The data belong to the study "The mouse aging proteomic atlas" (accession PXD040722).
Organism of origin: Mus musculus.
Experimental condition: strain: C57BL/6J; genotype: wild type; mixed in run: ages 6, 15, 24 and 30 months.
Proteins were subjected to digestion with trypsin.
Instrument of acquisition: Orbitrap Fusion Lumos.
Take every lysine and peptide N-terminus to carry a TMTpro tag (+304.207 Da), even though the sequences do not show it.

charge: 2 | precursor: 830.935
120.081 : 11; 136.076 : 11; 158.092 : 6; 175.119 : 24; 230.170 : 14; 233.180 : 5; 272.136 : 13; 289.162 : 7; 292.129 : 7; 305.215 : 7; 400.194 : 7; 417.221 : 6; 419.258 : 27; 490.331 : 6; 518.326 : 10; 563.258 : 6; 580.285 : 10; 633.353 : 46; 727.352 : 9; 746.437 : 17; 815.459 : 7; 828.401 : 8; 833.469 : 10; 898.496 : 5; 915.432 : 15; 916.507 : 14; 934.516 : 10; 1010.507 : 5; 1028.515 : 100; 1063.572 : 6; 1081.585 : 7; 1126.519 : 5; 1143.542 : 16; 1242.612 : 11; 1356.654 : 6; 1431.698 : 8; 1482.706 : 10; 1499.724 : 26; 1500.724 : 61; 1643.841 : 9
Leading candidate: NVDLSTFYQNR [0.99]
Chemical formula: C67[13C]7H114N18[15N]2O23 | Calculated monoisotopic mass: 1659.8541 Da | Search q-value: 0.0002 | Stretches of unproven order: none
Peak assignments: 1028.515 y8+, 633.353 b3+, 419.258 b1+, 175.119 y1+, 746.437 b4+, 1143.542 y9+, 915.432 y7+, 916.507 b6-H2O+, 272.136 y2-NH3+, 120.081 F immonium, 136.076 Y immonium, 1242.612 y10+, 934.516 b6+, 833.469 b5+, 518.326 b2+, 580.285 y4+, 727.352 y5+, 828.401 y6+, 1081.585 b7+, 292.129 int. YQ, 400.194 y3-NH3+, 815.459 b5-H2O+, 289.162 y2+, 305.215 cleaved tag, 417.221 y3+, 1063.572 b7-H2O+, 563.258 y4-NH3+, 490.331 a2+, 158.092 y1-NH3+, 1126.519 y9-NH3+, 1010.507 y8-H2O+